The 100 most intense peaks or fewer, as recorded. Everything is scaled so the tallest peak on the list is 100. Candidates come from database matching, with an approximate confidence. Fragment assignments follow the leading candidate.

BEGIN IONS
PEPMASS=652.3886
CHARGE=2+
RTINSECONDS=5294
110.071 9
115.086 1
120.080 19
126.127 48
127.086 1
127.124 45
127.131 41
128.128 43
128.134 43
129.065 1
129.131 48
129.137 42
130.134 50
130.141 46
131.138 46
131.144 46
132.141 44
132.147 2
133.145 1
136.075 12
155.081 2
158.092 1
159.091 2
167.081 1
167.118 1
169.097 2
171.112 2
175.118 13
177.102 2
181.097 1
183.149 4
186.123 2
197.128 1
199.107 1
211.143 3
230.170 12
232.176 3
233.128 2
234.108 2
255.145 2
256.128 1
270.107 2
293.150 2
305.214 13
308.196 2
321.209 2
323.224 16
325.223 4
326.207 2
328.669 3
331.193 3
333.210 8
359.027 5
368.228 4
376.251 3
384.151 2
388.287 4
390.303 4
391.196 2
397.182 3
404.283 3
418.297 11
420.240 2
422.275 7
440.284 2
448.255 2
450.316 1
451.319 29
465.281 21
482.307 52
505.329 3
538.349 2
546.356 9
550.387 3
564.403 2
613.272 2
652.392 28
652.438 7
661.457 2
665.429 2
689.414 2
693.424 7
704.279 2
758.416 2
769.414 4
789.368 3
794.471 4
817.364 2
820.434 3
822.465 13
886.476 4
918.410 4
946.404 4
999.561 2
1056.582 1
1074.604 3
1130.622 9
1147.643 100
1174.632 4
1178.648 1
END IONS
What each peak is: 175.118 [y1], 482.307 [y4], 758.416 [y6], 886.476 [y7], 418.297 [b1], 546.356 [b2], 693.424 [b3], 822.465 [b4], 158.092 [y1-NH3], 368.228 [y3-NH3], 465.281 [y4-NH3], 390.303 [a1], 665.429 [a3], 794.471 [a4], 308.196 [internal-PPL], 120.080 [immonium F], 305.214 [intact tag], 126.127 [reporter], 127.124 [reporter], 127.131 [reporter], 128.128 [reporter], 128.134 [reporter], 129.131 [reporter], 129.137 [reporter], 130.134 [reporter], 130.141 [reporter], 131.138 [reporter], 131.144 [reporter], 132.141 [reporter], 132.147 [reporter], 133.145 [reporter]
Sequence: [+304.2071]-LQFEPPLR - 90%
Elemental formula: C55[13C]7H99N13[15N]2O15
Calculated mass: 1302.7621 Da
Precursor mass error: +0.4 ppm
Matched intensity: 66%
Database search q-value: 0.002
Protein: Mitogen-activated protein kinase kinase kinase kinase 5 (Map4k5, Q8BPM2)
Location: 342-349
Residues the ladder does not order: P5-L7

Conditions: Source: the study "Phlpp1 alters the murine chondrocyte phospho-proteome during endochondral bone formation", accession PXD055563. The biological material was derived from Mus musculus. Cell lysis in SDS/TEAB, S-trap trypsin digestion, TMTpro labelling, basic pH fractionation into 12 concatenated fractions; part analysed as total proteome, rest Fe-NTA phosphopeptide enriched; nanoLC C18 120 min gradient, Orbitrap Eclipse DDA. Recorded for this sample: material: chondrocytes; extract: total protein (unenriched); fraction: 10. Enzyme used for proteolysis: trypsin.